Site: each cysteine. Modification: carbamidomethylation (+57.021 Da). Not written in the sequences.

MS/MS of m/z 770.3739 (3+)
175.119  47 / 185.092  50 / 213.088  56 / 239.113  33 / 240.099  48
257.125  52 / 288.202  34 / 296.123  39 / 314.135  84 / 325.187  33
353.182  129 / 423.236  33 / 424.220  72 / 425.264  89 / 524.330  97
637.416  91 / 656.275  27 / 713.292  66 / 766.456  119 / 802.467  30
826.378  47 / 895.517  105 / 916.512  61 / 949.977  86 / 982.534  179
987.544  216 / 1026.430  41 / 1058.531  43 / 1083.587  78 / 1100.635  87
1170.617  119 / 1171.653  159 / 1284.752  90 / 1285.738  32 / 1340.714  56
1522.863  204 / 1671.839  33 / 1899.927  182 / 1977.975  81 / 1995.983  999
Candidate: DPTPPMGSGEGLSTSEELVHLR
How sure: near certain, 99%
Mods: none | Intensity explained: 59% | Bond coverage: 15 of 21 | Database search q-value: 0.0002 | Protein: Transport and Golgi organization protein 11 (LOC113492732, A0A7E5VCY9) | Protein positions: 159-180 | Species: Trichoplusia ni | Stretches of unproven order: D1-P2, P5-E10
Peak annotations: y1 (175.119), y2 (288.202), y3 (425.264), y4 (524.330), y5 (637.416), y6 (766.456), y7 (895.517), y8 (982.534), y9 (1083.587), y10 (1170.617), y12 (1340.714), y18^2 (949.977), y19 (1995.983), b2 (213.088), b3 (314.135), b11 (1026.430), y19-H2O (1977.975), b3-H2O (296.123), a2 (185.092)

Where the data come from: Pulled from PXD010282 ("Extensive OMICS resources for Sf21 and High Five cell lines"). Species listed for the study: Spodoptera frugiperda and Trichoplusia ni. Recorded for this sample: strain: High Five; material: cells; extract: tryptic peptides, high pH reversed-phase prefractionated; method: MaxQuant Andromeda peak list, HCD FTMS. Protease used: trypsin. Multiply charged fragments may be listed at their singly charged m/z, since the data were charge-deconvoluted.